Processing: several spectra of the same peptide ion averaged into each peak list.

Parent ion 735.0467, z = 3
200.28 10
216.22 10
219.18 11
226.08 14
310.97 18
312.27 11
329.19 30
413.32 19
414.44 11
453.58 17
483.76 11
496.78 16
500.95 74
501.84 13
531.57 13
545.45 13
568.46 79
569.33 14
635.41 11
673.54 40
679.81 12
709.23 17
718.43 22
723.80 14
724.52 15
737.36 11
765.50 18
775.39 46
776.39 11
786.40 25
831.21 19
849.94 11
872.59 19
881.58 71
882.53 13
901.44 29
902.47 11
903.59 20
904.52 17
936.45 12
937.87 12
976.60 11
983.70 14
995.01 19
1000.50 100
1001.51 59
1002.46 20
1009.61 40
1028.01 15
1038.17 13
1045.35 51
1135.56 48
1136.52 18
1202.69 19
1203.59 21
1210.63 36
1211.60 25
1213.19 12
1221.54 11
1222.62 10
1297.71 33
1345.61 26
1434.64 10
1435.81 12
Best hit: IAEQN(+0.98)VIHSPLPQGQQWTR [99%]
Modifications: deamidation on N5
Matched intensity: 42%
Protein match: Bifunctional glutathionylspermidine synthetase/amidase (gss, P0AES0)
Fragment assignments:
y8+ 1000.50
y8++ 500.95
y15++ 881.58
y8+ isotope 1001.51
y18++ 1045.35
y6+ 775.39
y10+ 1210.63
y11+ 1297.71
y10+ isotope 1211.60
y5+ 718.43
b11+ 1203.59
y7+ 903.59
y15-H2O++ 872.59
y13-H2O++ 765.50
y16-H2O++ 936.45
y6+ isotope 776.39
y12+ 1434.64

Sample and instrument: The biological source of the sample is Escherichia coli. The data were collected using HCD fragmentation. Fragment tolerance: 0.5 m/z.